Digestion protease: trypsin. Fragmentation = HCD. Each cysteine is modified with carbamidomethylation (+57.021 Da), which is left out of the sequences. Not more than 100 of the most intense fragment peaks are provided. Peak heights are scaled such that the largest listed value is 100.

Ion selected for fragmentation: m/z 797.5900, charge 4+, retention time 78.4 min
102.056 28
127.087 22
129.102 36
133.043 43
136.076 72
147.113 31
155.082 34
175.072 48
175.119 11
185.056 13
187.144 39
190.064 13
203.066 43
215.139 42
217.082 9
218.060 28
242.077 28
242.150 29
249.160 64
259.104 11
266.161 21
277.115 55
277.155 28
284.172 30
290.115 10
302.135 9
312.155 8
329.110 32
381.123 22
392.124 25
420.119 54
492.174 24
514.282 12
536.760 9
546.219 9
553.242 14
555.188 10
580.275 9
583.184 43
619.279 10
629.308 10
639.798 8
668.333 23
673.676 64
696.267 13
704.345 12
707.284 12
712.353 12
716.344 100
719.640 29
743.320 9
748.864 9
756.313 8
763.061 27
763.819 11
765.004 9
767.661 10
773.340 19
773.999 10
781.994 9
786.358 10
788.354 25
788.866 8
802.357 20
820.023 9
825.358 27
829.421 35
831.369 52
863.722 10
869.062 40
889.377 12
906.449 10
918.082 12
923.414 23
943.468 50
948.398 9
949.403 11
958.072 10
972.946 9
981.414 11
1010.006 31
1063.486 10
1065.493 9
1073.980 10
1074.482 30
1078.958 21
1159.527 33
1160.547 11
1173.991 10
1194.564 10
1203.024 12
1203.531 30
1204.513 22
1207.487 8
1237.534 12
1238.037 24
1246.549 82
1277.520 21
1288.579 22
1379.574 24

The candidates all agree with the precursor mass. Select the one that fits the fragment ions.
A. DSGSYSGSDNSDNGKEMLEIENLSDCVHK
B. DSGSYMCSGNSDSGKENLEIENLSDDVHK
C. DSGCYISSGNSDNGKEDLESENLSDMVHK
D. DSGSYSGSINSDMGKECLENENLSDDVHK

C, namely DSGCYISSGNSDNGKEDLESENLSDMVHK. Matched ions (b and y): 3 for A, 3 for B, 23 for C and 3 for D.

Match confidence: confident
Peak identities:
716.344,y6
1246.549,y23++
136.076,Y immonium
249.160,int(YI-CO)
420.119,b4
831.369,y23+++
943.468,y8
175.072,a2
203.066,b2
133.043,C(cam) immonium
583.184,b5
869.062,y24+++
129.102,y1-H2O
829.421,y7
147.113,y1
1203.531,y22++ iso1
284.172,y2
242.077,b3-H2O
218.060,int(GC)
277.155,int(YI)
102.056,E immonium
392.124,a4
1238.037,y23-NH3++
923.414,y25+++
381.123,int(GCY)
1288.579,y11
266.161,y2-H2O
802.357,y22+++
773.340,y21+++
190.064,int(GC-CO)
696.267,b6
185.056,b2-H2O
1203.024,y22++
1237.534,y23-H2O++
514.282,y4
259.104,int(SGN)
629.308,y5
1073.980,y19++
555.188,a5
217.082,int(ES)
580.275,y10++
536.760,y9++
972.946,y17++